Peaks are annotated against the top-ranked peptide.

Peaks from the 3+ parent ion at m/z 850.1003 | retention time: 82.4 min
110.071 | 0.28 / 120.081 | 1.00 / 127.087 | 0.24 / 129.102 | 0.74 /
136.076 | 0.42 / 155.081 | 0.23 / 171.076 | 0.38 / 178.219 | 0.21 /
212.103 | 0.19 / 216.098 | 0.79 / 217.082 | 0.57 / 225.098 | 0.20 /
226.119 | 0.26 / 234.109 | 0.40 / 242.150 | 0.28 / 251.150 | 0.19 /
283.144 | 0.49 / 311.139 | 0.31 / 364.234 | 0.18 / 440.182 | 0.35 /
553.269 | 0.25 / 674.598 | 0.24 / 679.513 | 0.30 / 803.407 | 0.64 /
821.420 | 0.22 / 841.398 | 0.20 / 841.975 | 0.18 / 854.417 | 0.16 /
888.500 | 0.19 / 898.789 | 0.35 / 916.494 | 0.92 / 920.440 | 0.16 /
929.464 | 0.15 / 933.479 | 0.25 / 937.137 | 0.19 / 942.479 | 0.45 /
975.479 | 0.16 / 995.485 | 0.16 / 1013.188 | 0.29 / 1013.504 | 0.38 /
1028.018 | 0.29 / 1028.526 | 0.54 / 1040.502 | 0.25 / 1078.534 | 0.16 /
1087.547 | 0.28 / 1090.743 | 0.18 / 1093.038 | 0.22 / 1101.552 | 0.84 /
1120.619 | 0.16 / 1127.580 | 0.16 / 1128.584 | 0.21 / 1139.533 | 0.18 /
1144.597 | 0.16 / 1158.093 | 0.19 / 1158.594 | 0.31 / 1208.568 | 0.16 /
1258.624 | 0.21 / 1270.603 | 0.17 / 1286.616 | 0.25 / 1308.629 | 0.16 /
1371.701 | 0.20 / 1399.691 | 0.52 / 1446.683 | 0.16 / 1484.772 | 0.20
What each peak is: [(110.071, "immonium H"), (120.081, "immonium F"), (136.076, "immonium Y"), (212.103, "internal PN"), (216.098, "y2-H2O"), (217.082, "y2-NH3"), (234.109, "y2"), (242.150, "internal IQ"), (251.150, "internal LH"), (283.144, "a2"), (311.139, "b2"), (364.234, "internal ILH"), (440.182, "b3"), (553.269, "b4"), (803.407, "b6"), (821.420, "y7"), (888.500, "a7"), (916.494, "b7"), (933.479, "b15-H2O++"), (942.479, "b15++"), (1028.018, "b17++"), (1028.526, "b17++ M+1"), (1078.534, "y9"), (1093.038, "b18-NH3++"), (1101.552, "b18++"), (1127.580, "b9"), (1128.584, "b9 M+1"), (1158.093, "b19++"), (1158.594, "b19++ M+1"), (1308.629, "y11")]
Rank 1: FYEILHLPNLTEEQRNGFIQS
How sure: 0.99
Molecular formula: C116H174N30O35 | Monoisotopic mass: 2547.2758 Da | Precursor mass error: +1.3 ppm | Share of listed intensity explained: 58% | Bonds covered: 13 of 20 | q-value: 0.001 | Protein's organism: Staphylococcus aureus | Observed mass: 2547.279 Da

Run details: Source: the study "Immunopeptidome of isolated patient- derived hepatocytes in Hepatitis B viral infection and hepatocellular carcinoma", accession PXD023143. The sample material stems from Homo sapiens. Conditions of this sample: extract: HLA-I bound peptides (immunoprecipitation). No protease digestion was performed before the peptides were measured. For these measurements the instrument was Orbitrap Fusion Lumos and fragmentation was done by HCD.